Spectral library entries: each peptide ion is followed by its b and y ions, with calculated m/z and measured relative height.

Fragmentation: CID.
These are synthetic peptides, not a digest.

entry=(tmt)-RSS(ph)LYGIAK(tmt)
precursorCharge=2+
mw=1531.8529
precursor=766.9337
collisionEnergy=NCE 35
|m/z|I|ion|
|:---|:---|:---|
|309.213|20|y4^2|
|376.276|999|y1|
|377.197|260|b4^2|
|386.271|400|b1|
|447.313|719|y2|
|458.728|40|b5^2|
|473.303|260|b2|
|487.239|80|b6^2|
|530.786|70|y7^2|
|543.781|260|b7^2|
|560.397|200|y3|
|574.302|100|y8^2|
|579.299|190|b8^2|
|617.418|689|y4|
|640.302|310|b3|
|753.386|50|b4|
|780.482|539|y5|
|893.566|749|y6|
|916.449|529|b5|
|973.471|200|b6|
|1060.564|200|y7|
|1086.555|440|b7|
|1147.596|130|y8|
|1157.592|529|b8|
//

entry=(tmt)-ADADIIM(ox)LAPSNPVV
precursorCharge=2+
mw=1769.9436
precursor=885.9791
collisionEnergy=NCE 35
|m/z|I|ion|
|:---|:---|:---|
|314.207|30|y3|
|428.250|10|y4|
|612.335|699|y6|
|683.372|190|y7|
|715.382|20|b5|
|796.456|30|y8|
|828.466|60|b6|
|943.492|40|y9|
|975.502|30|b7|
|1056.576|20|y10|
|1088.586|220|b8|
|1159.623|999|b9|
|1343.708|20|b11|
|1457.751|90|b12|
//

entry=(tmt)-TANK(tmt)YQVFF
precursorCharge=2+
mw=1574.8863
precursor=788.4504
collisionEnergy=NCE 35
|m/z|I|ion|
|:---|:---|:---|
|313.155|20|y2|
|331.218|30|b1|
|402.255|30|b2|
|437.282|70|b4^2|
|516.298|30|b3|
|518.813|90|b5^2|
|582.843|769|b6^2|
|623.345|40|y8^2|
|632.377|669|b7^2|
|703.345|10|y5|
|705.911|999|b8^2|
|873.556|40|b4|
|1036.619|50|b5|
|1060.603|20|y6|
|1164.678|40|b6|
|1174.646|30|y7|
|1245.683|40|y8|
|1263.746|20|b7|
//

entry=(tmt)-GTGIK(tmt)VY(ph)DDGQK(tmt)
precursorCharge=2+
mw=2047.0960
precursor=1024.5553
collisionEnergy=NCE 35
|m/z|I|ion|
|:---|:---|:---|
|376.276|130|y1|
|388.239|20|b2|
|445.261|40|b3|
|504.334|20|y2|
|558.345|70|b4|
|561.356|999|y3|
|676.383|500|y4|
|686.868|20|b8^2|
|744.381|60|b9^2|
|745.886|50|y8^2|
|791.410|70|y5|
|802.428|20|y9^2|
|830.939|20|y10^2|
|836.921|20|b11^2|
|881.463|60|y11^2|
|915.603|190|b5|
|1014.671|60|b6|
|1034.439|40|y6|
|1133.508|80|y7|
|1257.701|40|b7|
|1372.728|390|b8|
|1487.755|589|b9|
|1490.766|60|y8|
|1544.776|20|b10|
|1603.850|10|y9|
|1660.871|10|y10|
|1672.835|40|b11|
//

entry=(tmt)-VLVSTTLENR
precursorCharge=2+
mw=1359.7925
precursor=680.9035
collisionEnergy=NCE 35
|m/z|I|ion|
|:---|:---|:---|
|289.162|310|y2|
|316.672|20|y5^2|
|329.239|569|b1|
|367.196|10|y6^2|
|418.204|40|y3|
|442.323|689|b2|
|516.788|20|y9^2|
|531.289|70|y4|
|541.391|619|b3|
|628.423|220|b4|
|632.336|140|y5|
|729.471|110|b5|
|733.384|140|y6|
|820.416|679|y7|
|830.518|230|b6|
|919.484|589|y8|
|943.603|210|b7|
|1032.568|999|y9|
|1072.645|500|b8|
|1186.688|210|b9|
//

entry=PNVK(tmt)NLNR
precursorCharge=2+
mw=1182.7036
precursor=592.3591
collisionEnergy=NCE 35
|m/z|I|ion|
|:---|:---|:---|
|175.119|150|y1|
|212.103|150|b2|
|289.162|67|y2|
|311.171|117|b3|
|334.718|83|b4^2|
|391.740|200|b5^2|
|402.246|117|y3|
|437.277|250|y5^2|
|448.282|316|b6^2|
|486.811|433|y6^2|
|505.303|400|b7^2|
|516.289|433|y4|
|543.833|999|y7^2|
|668.429|350|b4|
|782.472|166|b5|
|873.547|183|y5|
|895.556|250|b6|
|972.615|67|y6|
|1009.599|882|b7|
//